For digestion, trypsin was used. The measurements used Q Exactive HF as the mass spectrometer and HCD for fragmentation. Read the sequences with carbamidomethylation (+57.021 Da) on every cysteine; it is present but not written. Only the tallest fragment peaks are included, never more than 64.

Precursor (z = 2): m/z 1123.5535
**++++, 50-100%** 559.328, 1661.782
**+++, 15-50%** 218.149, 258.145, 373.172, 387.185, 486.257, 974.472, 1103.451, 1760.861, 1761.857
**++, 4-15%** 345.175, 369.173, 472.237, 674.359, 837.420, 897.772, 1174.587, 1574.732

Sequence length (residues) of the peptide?
Residues: 21.

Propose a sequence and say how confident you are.
IDTGVVSGDEVSIHYDPMIAK (confidence 0.99)

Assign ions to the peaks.
218.149 is y2 +AK, 559.328 is y5 +PMI, 674.359 is y6 +D, 837.420 is y7 +Y, 974.472 is y8 +H, 1174.587 is y10 +SI, 1574.732 is y14, 1661.782 is y15 +S, 1760.861 is y16 +V, 387.185 is b4, 486.257 is b5 +V, 369.173 is b4-H2O, 258.145 is internal TGV, 373.172 is internal DTGV, 1761.857 is y16 M+1

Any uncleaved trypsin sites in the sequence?
Missed sites: 0.

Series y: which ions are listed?
y2, y5, y6, y7, y8, y10, y14, y15 and y16.

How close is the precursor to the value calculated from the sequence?
The calculated m/z comes out at 1123.5541, for an error of -0.5 ppm.